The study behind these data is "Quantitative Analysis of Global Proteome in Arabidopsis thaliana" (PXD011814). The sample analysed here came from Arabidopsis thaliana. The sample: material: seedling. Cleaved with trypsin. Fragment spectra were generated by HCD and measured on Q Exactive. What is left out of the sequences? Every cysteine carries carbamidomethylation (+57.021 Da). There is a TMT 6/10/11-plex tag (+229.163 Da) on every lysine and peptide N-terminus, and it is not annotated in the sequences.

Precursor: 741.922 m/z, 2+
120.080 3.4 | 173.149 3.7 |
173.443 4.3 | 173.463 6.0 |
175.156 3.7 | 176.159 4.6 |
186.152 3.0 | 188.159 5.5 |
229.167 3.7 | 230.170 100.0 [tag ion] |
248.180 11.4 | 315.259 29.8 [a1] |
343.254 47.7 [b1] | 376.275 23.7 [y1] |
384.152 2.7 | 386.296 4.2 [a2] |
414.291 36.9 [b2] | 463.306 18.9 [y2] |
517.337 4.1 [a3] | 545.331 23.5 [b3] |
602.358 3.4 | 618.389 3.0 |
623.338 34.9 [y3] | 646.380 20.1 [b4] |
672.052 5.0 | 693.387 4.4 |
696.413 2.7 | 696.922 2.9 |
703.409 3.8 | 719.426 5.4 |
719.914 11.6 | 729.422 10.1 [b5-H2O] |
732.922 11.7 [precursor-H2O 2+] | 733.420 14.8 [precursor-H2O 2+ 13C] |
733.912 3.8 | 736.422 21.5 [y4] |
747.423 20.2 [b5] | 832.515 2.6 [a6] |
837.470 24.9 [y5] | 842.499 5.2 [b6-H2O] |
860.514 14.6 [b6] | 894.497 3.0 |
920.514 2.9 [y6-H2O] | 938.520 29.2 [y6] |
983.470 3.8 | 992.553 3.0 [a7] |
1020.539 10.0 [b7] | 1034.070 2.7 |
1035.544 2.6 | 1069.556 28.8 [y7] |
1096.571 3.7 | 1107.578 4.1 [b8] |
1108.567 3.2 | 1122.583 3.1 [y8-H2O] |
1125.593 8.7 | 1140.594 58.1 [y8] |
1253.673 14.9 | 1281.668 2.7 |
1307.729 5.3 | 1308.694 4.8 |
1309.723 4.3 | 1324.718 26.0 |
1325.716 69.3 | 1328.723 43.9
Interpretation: IAMTTLCSK [secure, 99%]
Intensity explained: 67%
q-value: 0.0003
Protein: T-complex protein 1 subunit beta (CCT2, Q940P8)
Residues: 157-165
Observed mass: 1481.829 Da
Residues whose order the peaks leave open: none